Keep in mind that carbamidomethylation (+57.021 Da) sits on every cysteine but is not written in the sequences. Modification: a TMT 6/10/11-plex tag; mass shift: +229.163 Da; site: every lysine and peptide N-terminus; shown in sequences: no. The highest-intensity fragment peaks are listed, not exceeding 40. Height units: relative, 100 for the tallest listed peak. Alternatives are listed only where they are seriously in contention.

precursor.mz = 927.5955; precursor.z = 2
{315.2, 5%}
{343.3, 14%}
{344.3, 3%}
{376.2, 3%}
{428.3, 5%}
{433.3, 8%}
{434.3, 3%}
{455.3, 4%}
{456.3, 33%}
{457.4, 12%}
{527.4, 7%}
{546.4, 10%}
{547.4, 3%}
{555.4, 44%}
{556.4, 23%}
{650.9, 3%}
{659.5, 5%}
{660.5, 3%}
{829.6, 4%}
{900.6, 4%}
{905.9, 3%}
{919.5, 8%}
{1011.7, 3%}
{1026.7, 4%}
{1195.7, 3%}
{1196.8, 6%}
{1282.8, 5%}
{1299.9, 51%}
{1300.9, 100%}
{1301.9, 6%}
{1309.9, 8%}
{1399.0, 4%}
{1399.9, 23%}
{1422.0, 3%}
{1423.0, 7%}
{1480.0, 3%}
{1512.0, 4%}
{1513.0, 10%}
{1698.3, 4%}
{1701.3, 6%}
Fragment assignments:
y1	376.2
y2	433.3
y3	546.4
y4	659.5
y6	829.6
y7	900.6
y11	1299.9
y12	1399.0
y13	1512.0
b1	343.3
b2	456.3
b3	555.4
b10	1195.7
b12	1422.0
y11-NH3	1282.8
a1	315.2
a2	428.3
a3	527.4
precursor-NH3++	919.5
y2 iso1	434.3
b2 iso1	457.4
y3 iso1	547.4
Putative peptide: IIVPNSTAGLIIGK [tentative]; alternatively LIVPNSTAGLIIGK [tentative]

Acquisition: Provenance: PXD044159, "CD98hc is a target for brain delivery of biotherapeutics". Taxonomy: Homo sapiens. Protease for the digest: trypsin. How were the spectra acquired? On Orbitrap Fusion, using CID. Low-resolution MS/MS; allow 0.5 m/z on fragment masses.